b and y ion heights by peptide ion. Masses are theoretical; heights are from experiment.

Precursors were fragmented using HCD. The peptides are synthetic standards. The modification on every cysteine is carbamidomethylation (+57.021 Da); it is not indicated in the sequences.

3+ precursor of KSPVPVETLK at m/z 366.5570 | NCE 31
147.113	49	y1
206.631	1	b4^2
216.134	9	b2
255.158	9	b5^2
260.197	20	y2
313.187	41	b3
343.708	57	y6^2
361.245	24	y3
393.242	1	y7^2
412.255	95	b4
490.287	71	y4
509.308	16	b5
589.356	41	y5
608.377	6	b6
686.408	100	y6
785.477	1	y7
838.467	2	b8

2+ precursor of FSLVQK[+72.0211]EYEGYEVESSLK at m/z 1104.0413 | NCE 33
147.113	72	y1
235.108	73	b2
347.229	38	y3
348.192	41	b3
434.261	71	y4
447.260	44	b4
563.304	59	y5
662.372	29	y6
775.435	33	b6
791.415	53	y7
904.477	29	b7
1011.499	95	y9
1140.542	59	y10
1303.605	100	y11
1432.648	97	y12
1632.764	41	y13

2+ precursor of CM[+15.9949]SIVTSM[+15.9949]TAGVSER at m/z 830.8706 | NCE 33
175.119	100	y1
391.194	33	y3
547.283	26	y5
618.321	11	y6
719.368	12	y7
953.436	19	y9
1054.483	64	y10
1153.552	56	y11
1353.668	23	y13

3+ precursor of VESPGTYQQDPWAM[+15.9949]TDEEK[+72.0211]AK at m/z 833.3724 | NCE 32
147.113	21	y1
218.150	17	y2
229.118	100	b2
316.150	55	b3
413.203	2	b4
418.266	36	y3
520.234	11	y8^2
547.309	25	y4
555.753	4	y9^2
571.272	22	b6
676.351	54	y5
697.319	74	y11^2
734.336	13	b7
754.832	13	y12^2
791.378	72	y6
862.394	5	b8
892.426	85	y7
964.423	12	y15^2
990.453	14	b9
1039.461	44	y8
1091.984	9	y18^2
1105.480	14	b10
1110.498	42	y9
1296.578	14	y10
1388.612	3	b12
1393.630	23	y11
1636.716	1	y13

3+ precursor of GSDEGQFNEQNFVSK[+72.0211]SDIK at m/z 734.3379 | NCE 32
145.061	7	b2
147.113	85	y1
260.088	20	b3
260.197	22	y2
375.224	28	y3
389.130	47	b4
424.740	2	y7^2
462.256	57	y4
574.210	26	b6
662.372	22	y5
721.279	24	b7
740.868	7	y12^2
814.402	21	y13^2
848.472	100	y7
878.431	11	y14^2
964.364	8	b9
995.541	34	y8
1092.423	2	b10
1109.584	58	y9
1206.466	17	b11
1480.728	5	y12

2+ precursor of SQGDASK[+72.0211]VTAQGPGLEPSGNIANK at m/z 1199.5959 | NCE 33
147.113	6	y1
216.098	13	b2
332.193	10	y3
388.146	8	b4
616.341	9	y6
800.426	100	y8
845.400	10	b8
929.469	15	y9
1196.627	36	y12
1253.648	68	y13
1452.744	10	y15
1553.792	15	y16
1652.860	12	y17

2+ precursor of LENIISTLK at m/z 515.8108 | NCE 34
147.113	61	y1
243.134	33	b2
260.197	16	y2
357.177	8	b3
361.245	15	y3
448.277	100	y4
561.361	55	y5
674.445	12	y6
788.488	43	y7

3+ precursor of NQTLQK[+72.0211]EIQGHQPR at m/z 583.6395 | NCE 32
175.119	34	y1
243.109	86	b2
269.148	7	y4^2
272.172	33	y2
297.659	11	y5^2
344.156	12	b3
361.688	3	y6^2
393.211	18	b6^2
400.230	30	y3
418.230	9	y7^2
457.241	3	b4
537.289	14	y4
582.810	100	y9^2
594.311	50	y5
646.839	39	y10^2
703.381	46	y11^2
722.369	38	y6
753.905	17	y12^2
817.934	3	y13^2
835.453	38	y7
964.496	27	y8
1164.612	11	y9
1292.671	8	y10

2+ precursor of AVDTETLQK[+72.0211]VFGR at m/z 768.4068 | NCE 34
171.113	57	b2
175.119	100	y1
232.140	69	y2
286.140	34	b3
379.209	69	y3
387.187	12	b4
478.277	53	y4
678.393	46	y5
683.354	16	y11^2
730.362	15	b7
806.452	68	y6
919.536	44	y7
1020.584	61	y8
1149.626	22	y9
1365.701	13	y11